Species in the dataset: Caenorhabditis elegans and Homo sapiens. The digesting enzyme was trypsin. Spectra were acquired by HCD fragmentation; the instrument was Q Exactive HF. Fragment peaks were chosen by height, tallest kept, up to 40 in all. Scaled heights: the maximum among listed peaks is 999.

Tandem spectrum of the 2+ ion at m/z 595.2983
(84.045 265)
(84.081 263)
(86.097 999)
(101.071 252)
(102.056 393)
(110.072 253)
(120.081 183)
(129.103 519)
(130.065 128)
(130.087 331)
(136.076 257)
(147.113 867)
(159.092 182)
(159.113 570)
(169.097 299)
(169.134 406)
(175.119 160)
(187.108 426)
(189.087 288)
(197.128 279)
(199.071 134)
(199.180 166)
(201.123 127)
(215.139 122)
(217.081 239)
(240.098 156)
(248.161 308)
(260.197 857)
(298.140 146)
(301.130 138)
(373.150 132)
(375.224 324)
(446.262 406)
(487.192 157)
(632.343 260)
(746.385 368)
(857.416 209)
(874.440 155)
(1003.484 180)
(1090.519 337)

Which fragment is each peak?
[(84.045, "imm(E-H2O)"), (84.081, "imm(K-NH3)"), (86.097, "imm(L/I)"), (101.071, "imm(Q)"), (102.056, "imm(E)"), (129.103, "y1-H2O"), (130.087, "y1-NH3"), (147.113, "y1"), (159.092, "imm(W)"), (159.113, "a2"), (169.097, "b2-H2O"), (187.108, "b2"), (189.087, "internal SE-CO"), (199.071, "internal SE-H2O"), (217.081, "internal SE"), (260.197, "y2"), (298.140, "b3-H2O"), (301.130, "internal NW"), (373.150, "internal WAD"), (375.224, "y3"), (446.262, "y4"), (487.192, "internal NWAD"), (632.343, "y5"), (746.385, "y6"), (857.416, "y7-NH3"), (874.440, "y7"), (1003.484, "y8"), (1090.519, "y9")]

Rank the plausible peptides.
#1 VSEQNWADIK (confidence 0.99)

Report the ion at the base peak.
The m/z 86.097 peak is imm(L/I), meaning the immonium ion of leucine or isoleucine.

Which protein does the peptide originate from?
Serine carboxypeptidase ctsa-3.1 (ctsa-3.1, P52716, Caenorhabditis elegans), residues 230 to 239.

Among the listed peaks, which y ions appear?
y1, y2, y3, y4, y5, y6, y7, y8 and y9.